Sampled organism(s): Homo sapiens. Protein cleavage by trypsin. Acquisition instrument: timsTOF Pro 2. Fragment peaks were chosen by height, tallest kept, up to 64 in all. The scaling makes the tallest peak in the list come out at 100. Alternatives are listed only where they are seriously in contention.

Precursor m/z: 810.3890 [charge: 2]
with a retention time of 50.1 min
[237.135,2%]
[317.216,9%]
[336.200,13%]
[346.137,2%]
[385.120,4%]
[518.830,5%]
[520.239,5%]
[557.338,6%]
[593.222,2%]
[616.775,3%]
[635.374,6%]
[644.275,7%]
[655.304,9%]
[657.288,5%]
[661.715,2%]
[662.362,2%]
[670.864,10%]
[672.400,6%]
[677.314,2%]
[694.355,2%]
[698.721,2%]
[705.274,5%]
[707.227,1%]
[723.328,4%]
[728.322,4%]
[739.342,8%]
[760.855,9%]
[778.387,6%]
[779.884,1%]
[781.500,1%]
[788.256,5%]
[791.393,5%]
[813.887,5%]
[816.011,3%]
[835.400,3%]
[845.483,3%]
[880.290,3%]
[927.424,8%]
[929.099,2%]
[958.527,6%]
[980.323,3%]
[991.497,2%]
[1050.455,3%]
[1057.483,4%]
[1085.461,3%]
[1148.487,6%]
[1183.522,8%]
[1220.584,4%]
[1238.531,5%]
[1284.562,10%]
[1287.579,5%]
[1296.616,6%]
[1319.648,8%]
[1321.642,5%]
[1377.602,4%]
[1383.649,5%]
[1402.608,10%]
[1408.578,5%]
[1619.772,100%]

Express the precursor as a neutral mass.
It is 1618.763 Da, since (m/z − 1.00728) × 2 gives that value.

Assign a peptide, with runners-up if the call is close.
VHVTQEDFEM[+15.9949]AVAK, very high

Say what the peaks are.
y3: 317.216
y10: 1183.522
y11: 1284.562
y12: 1383.649
y13(2+): 760.855
b2: 237.135
b3: 336.200
b6: 694.355
b10(2+): 616.775
b12: 1402.608
y12-64: 1319.648
b6-17: 677.314
b13-18(2+): 728.322
parent-64(2+): 778.387
parent: 1619.772

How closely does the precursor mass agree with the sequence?
Since the calculated m/z is 810.3903, the error works out to -1.6 ppm.

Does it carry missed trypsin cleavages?
None present.

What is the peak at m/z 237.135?
The ion b2 accounts for m/z 237.135: the first 2 residues (VH), charge 1+.